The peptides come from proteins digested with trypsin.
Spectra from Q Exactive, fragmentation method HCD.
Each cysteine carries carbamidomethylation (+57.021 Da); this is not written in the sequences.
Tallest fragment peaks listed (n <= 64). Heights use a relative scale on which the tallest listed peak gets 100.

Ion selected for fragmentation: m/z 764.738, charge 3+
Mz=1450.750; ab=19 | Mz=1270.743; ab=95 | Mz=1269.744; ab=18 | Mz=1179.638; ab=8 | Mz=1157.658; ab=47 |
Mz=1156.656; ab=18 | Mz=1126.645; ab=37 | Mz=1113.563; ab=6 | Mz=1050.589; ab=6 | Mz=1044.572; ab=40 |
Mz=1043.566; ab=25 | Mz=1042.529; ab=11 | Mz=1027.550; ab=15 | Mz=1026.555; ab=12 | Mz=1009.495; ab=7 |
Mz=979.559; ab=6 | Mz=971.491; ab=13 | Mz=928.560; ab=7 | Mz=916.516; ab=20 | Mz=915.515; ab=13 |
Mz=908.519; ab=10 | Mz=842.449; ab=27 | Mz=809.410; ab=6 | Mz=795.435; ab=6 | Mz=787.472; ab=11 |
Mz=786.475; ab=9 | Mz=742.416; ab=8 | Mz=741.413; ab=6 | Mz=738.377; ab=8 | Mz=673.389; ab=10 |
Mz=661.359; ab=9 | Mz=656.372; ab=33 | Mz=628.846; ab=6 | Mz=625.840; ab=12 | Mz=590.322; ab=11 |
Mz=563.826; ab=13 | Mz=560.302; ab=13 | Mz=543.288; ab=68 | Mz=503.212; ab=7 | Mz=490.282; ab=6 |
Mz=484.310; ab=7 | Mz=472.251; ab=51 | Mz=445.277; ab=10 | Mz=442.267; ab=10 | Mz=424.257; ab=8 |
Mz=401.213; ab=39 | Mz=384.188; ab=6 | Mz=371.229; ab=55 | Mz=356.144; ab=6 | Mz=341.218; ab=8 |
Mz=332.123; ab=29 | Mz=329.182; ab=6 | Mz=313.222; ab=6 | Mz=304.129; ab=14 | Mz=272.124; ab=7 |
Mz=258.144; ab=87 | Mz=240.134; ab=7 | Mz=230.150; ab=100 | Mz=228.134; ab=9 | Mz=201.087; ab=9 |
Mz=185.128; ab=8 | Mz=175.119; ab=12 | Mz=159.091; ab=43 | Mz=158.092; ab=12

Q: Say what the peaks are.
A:
y1-NH3: 158.092
imm(W): 159.091
y1: 175.119
b3: 228.134
internal AAP: 240.134
internal AAE: 272.124
a4: 313.222
b4: 341.218
y3-NH3: 384.188
y3: 401.213
b5-H2O: 424.257
b5: 442.267
y4: 472.251
y5: 543.288
y6: 656.372
b8: 795.435
y7: 842.449
b9: 908.519
y8: 971.491
b10: 979.559
y9: 1042.529
b11: 1050.589
y10: 1113.563
b12: 1179.638
b15: 1450.750

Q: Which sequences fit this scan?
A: {"VGAITPQQIAAEAAEWLAAPER": 0.99}